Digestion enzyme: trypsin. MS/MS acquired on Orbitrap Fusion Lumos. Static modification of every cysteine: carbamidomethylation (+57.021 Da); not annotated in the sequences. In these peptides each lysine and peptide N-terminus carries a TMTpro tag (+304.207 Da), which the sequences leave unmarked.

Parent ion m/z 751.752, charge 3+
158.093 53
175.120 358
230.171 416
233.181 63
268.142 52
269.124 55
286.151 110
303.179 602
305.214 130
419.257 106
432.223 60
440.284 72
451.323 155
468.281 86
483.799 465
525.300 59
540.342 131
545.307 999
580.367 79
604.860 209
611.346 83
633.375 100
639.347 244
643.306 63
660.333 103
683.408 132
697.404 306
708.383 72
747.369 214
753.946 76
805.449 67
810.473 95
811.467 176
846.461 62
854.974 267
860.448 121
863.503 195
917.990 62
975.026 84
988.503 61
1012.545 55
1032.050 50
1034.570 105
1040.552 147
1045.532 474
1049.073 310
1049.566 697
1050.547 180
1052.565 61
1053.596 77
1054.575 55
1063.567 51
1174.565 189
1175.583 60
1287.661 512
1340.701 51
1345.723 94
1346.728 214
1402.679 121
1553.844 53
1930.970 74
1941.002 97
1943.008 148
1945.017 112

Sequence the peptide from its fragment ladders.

Precursor m/z 751.752, charge 3+, neutral mass 2252.234 Da.

y ladder (C-terminus first), start = water + proton (19.018):
y1 175.120: +156.102 = R
y2 303.179: +128.059 = Q
y3 432.223: +129.044 = E
y4 545.307: +113.084 = L/I
y5 660.333: +115.026 = D
y6 747.369: +87.036 = S
y7 860.448: +113.079 = L/I
y8 988.503: +128.055 = Q
y9 1045.532: +57.029 = G
y10 1174.565: +129.033 = E
y11 1287.661: +113.096 = L/I
y12 1402.679: +115.018 = D
Between the last y ion and the whole peptide (MH+): 850.56 = possibly K(+304.21) + N, after taking off the terminal +304.21 (order not shown)

These singly charged ions give only part of the sequence: <gap 850.56>DLEGQLSDLEQR. L is written for L/I.

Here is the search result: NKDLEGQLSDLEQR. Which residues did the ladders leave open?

- [+304.2071]-NK[+304.2071]: calculated 850.552, observed 850.56
Total: 2252.226 Da calculated, 2252.234 Da from the precursor.

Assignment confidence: 99%
Assigned peaks: y1-NH3 158.093; y1 175.120; y2-NH3 286.151; y2 303.179; tag ion 305.214; b1 419.257; y3 432.223; b3++ 483.799; b4++ 540.342; y4 545.307; b5++ 604.860; b6++ 633.375; y5-NH3 643.306; y5 660.333; b7++ 697.404; y6 747.369; b8++ 753.946; b10-NH3++ 846.461; b10++ 854.974; y7 860.448; y13++ 917.990; y8 988.503; y9 1045.532; y10 1174.565; y11 1287.661; y12 1402.679